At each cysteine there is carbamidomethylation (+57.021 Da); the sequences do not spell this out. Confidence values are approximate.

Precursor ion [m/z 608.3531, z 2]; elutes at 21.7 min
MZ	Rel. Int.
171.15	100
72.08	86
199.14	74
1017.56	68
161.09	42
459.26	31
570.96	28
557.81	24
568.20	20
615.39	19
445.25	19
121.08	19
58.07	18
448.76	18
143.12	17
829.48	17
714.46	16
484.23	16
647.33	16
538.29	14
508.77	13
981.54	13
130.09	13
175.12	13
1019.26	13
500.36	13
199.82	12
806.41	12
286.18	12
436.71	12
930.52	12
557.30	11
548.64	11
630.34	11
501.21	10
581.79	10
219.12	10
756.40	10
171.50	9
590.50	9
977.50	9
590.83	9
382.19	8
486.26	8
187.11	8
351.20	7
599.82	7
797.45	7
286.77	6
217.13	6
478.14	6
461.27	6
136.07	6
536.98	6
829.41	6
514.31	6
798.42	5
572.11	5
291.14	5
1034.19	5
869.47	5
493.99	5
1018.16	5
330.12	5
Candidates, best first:
1. VVSTDVDVILR (confidence 0.99)
Mods: none
Theoretical neutral mass: 1214.6871 Da
Explained intensity: 44%
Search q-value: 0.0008
Neutral mass: 1214.692 Da
Order not shown by the fragments: V8-L10
Annotated peaks:
- 72.08: immonium V
- 171.15: a2
- 175.12: y1
- 187.11: VS internal
- 199.14: b2
- 286.18: b3
- 484.23: b5-H2O
- 500.36: y4
- 615.39: y5
- 714.46: y6
- 829.48: y7
- 930.52: y8
- 1017.56: y9

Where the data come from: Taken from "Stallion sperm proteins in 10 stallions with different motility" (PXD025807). Sampled organism(s): Equus caballus. Sample details: material: spermatozoa; method: reversed-phase UHPLC, positive ESI, Q-TOF, auto MS/MS, label-free. Digestion of the proteins employed trypsin. The experiment used CID for fragmentation.